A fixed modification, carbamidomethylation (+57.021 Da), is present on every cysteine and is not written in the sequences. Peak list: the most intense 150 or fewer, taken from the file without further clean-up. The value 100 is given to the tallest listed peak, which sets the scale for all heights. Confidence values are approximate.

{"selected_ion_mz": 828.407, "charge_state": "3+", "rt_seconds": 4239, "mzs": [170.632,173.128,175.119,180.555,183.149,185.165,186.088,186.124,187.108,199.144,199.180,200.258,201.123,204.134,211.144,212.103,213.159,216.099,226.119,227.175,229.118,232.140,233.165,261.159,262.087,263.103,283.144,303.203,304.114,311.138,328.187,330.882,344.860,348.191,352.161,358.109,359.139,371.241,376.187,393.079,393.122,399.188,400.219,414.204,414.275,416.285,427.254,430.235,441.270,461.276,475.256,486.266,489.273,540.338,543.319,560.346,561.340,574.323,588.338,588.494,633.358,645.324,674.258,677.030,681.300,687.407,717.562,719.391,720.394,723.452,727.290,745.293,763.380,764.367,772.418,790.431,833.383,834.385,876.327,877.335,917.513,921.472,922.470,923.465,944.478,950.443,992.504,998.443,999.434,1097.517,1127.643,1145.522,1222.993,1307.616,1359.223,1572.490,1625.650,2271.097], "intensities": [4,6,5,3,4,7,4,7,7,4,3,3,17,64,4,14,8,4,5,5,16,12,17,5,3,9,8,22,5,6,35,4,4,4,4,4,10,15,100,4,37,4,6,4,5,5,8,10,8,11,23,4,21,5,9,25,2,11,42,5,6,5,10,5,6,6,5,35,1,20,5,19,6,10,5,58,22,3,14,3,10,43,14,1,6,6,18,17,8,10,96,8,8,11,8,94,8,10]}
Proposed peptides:
1) LFDLVVMPGGM[Oxidation]GGSNAMASSELVGK | 0.98
Mods: oxidation on M11
Chemical formula: C106H175N27O35S3
Matched intensity: 48%
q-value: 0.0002
Protein: Family C56 non-peptidase homologue (C56 family) (G4VDR4)
Position in protein: 64-88
Organism: Schistosoma mansoni
Residues the ladder does not order: L1-F2, P8-M11, G12-N15, S19-E21, G24-K25
Annotated peaks: y2-H2O = 186.124, y2-NH3 = 187.108, y2 = 204.134, PGG internal = 212.103, a2 = 233.165, b2 = 261.159, GGM[Oxidation] internal = 262.087, y3 = 303.203, SSE internal = 304.114, DLV internal = 328.187, a3 = 348.191, PGGM[Oxidation] internal = 359.139, b3 = 376.187, y4 = 416.285, DLVV internal = 427.254, a4 = 461.276, FDLV internal = 475.256, b4 = 489.273, a5 = 560.346, b5 = 588.338, b6 = 687.407, y7 = 719.391, y7 isotope = 720.394, y8-H2O = 772.418, y8 = 790.431, y18++ = 833.383, y9 = 921.472, y9 isotope = 922.470, y9 2nd isotope = 923.465, y10 = 992.504, y14 = 1307.616

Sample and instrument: Biological source: Schistosoma mansoni. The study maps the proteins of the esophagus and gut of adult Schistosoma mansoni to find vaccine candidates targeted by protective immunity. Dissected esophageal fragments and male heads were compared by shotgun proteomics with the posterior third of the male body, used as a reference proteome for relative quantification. Recorded for this sample: material: esophageal fragment; time: adult, 45 days after mouse infection. Enzyme used for proteolysis: trypsin.